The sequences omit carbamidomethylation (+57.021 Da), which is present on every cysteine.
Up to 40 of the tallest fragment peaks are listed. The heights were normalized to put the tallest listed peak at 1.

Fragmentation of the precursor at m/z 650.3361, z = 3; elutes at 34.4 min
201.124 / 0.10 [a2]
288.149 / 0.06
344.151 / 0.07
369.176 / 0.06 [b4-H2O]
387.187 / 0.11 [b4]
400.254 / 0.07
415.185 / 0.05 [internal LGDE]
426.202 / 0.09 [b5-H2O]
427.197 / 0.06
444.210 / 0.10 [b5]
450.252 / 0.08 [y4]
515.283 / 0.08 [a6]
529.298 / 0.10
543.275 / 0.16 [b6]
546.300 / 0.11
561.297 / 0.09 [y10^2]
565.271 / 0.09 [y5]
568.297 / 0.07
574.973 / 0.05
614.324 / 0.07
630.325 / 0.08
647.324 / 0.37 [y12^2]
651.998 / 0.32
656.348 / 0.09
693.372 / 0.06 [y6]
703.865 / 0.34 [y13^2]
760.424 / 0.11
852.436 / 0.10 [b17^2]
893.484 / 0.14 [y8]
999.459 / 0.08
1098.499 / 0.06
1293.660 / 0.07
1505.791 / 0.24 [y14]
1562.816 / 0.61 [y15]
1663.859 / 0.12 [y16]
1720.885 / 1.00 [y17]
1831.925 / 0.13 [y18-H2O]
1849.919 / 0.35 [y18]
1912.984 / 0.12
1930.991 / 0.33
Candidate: VEGTGVLGDEVTVKDGFAR
How sure: secure
Modifications: none
Elemental formula: C84H137N23O30
Mass error: -1.9 ppm
Intensity explained: 70%
Backbone bonds with an ion: 13 of 18
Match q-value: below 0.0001
From protein: Large ribosomal subunit protein bL9 (rplI, B8GVN4)
Protein positions: 9-27
Observed mass: 1947.986 Da

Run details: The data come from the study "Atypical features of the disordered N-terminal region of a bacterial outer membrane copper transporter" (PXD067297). The analysed material came from Caulobacter vibrioides NA1000. Experimental condition: strain: NA1000; medium: PYE. The proteins underwent trypsin digestion. Analysis was carried out on timsTOF Pro.